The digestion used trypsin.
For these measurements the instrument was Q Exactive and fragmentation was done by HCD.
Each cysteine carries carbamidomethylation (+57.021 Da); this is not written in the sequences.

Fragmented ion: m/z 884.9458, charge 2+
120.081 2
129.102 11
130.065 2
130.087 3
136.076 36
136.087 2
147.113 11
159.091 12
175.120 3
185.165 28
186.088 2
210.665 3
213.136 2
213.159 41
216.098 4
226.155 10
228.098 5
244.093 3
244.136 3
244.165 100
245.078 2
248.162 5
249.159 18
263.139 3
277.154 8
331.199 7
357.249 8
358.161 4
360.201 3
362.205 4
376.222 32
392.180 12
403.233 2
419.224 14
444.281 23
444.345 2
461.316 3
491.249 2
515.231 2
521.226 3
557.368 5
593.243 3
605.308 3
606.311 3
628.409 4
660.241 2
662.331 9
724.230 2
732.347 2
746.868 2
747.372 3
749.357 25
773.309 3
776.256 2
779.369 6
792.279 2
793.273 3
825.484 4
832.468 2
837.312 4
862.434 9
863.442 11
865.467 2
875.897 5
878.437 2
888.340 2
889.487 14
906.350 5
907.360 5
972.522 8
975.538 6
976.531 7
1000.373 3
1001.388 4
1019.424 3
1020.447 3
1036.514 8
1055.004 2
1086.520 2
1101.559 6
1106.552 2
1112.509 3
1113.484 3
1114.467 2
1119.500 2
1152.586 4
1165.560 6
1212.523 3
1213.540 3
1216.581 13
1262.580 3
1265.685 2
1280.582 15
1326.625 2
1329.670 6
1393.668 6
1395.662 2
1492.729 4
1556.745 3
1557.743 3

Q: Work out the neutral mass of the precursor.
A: 1767.877 Da, i.e. (m/z − 1.00728) × 2.

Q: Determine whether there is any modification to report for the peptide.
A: Yes - oxidation on M7 and oxidation on M10.

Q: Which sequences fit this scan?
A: LVYLDEM(ox)GGM(ox)AISIPK (0.99)

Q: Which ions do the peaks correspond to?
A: y2 at 244.165, b2 at 213.159, Y immonium at 136.076, b3 at 376.222, a2 at 185.165, y4 at 444.281, internal-YL-CO at 249.159, y12 at 1280.582, y9 at 889.487, y12-CH4SO at 1216.581, internal-YLD at 392.180, y1-H2O at 129.102, y1 at 147.113, y2-H2O at 226.155, internal-YL at 277.154, y10 at 1036.514, y3 at 357.249, y10-CH4SO at 972.522, y11-CH4SO at 1101.559, y11 at 1165.560, y13-CH4SO at 1329.670, y13 at 1393.668, y5 at 557.368, y6 at 628.409, y9-CH4SO at 825.484, internal-LDE at 358.161, y14-CH4SO at 1492.729, y1-NH3 at 130.087, b11 at 1212.523, y14 M+1 at 1557.743, internal-YLDE at 521.226, y12-H2O at 1262.580, internal-VY at 263.139, y14 at 1556.745, internal-DE at 245.078, internal-VYLD at 491.249

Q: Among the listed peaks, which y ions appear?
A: y1, y2, y3, y4, y5, y6, y9, y10, y11, y12, y13 and y14.

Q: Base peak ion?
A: Peak at m/z 244.165, assigned y2: the last 2 residues (PK), charge 1+.